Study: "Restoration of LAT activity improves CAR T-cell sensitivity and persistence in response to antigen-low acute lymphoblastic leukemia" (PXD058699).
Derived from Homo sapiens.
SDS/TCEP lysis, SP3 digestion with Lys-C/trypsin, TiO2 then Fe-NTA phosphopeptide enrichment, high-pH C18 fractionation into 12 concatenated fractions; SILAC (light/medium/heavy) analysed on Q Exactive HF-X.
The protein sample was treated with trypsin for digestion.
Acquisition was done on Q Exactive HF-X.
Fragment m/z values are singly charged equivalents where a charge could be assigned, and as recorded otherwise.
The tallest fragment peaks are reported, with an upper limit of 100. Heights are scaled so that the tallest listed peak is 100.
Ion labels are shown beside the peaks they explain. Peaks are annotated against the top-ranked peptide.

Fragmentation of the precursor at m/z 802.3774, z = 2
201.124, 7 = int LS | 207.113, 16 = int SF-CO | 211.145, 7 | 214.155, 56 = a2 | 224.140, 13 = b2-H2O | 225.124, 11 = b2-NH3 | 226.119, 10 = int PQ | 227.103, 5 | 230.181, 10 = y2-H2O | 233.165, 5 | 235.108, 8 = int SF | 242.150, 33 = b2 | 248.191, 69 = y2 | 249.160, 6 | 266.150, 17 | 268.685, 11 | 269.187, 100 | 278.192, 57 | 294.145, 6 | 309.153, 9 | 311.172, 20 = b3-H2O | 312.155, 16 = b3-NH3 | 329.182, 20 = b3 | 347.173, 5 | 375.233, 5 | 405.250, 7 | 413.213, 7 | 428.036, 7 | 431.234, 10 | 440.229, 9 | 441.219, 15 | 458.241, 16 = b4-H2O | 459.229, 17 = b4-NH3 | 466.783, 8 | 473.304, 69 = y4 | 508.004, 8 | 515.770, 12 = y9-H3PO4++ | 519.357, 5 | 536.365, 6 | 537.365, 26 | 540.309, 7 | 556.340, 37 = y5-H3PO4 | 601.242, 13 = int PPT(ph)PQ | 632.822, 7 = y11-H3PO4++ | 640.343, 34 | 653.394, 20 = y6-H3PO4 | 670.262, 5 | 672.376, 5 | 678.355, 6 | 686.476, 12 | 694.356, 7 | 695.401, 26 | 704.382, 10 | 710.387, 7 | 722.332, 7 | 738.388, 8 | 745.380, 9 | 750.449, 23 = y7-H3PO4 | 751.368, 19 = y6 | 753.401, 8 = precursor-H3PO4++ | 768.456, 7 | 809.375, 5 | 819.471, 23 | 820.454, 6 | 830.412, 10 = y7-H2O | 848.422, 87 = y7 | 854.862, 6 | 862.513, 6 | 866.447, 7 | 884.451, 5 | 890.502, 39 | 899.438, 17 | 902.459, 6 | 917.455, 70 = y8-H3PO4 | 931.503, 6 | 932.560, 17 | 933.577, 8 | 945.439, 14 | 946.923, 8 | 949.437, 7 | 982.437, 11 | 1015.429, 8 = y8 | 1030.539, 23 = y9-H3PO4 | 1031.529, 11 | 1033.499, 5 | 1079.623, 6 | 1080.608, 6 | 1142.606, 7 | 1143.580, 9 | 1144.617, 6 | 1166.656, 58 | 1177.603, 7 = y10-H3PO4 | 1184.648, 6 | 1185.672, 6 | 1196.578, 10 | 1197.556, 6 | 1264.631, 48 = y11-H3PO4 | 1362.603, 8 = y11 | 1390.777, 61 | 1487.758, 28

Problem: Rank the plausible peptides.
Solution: QLSFIS(ph)PPT(ph)PQPK(+4)
Chance of being right: 0.99

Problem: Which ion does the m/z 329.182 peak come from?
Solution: Peak m/z 329.182 -> b3: the first 3 residues (QLS), charge 1+.

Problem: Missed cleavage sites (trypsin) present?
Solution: None present.